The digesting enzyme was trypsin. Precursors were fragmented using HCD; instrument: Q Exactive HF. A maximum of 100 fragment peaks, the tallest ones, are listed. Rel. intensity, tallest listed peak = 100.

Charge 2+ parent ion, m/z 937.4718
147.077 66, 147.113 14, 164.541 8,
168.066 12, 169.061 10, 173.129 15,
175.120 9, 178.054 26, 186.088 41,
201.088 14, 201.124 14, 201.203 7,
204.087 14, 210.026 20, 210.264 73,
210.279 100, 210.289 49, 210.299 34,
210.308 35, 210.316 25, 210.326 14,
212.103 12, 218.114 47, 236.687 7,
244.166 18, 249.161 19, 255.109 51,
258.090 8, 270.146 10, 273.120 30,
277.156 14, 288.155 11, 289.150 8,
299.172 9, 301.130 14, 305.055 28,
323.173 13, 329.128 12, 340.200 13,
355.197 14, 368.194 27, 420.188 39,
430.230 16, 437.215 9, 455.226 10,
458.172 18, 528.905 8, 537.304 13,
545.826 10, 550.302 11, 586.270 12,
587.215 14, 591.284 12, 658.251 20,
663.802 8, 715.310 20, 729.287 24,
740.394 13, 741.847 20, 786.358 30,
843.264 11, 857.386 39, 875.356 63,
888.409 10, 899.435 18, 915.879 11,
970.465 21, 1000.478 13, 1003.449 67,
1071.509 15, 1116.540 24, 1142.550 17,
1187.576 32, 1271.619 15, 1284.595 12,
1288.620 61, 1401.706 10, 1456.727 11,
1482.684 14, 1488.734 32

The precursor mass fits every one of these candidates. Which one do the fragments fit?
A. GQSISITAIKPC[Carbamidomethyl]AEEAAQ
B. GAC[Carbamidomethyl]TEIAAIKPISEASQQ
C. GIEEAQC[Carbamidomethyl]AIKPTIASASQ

(A)
Tally of matched b and y ions: 13 for A, 1 for B and 1 for C.

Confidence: 0.99
Peak labels:
147.077: y1
218.114: y2
289.150: y3
875.356: y8
1003.449: y9
1116.540: y10
1187.576: y11
1288.620: y12
1401.706: y13
1488.734: y14
186.088: b2
273.120: b3
1456.727: b14
201.088: y2-NH3
169.061: b2-NH3
255.109: b3-H2O
368.194: b4-H2O
455.226: b5-H2O
740.394: b8-H2O
270.146: internal SIS-H2O
288.155: internal SIS
329.128: internal PC[Carbamidomethyl]A
458.172: internal PC[Carbamidomethyl]AE
587.215: internal PC[Carbamidomethyl]AEE
658.251: internal PC[Carbamidomethyl]AEEA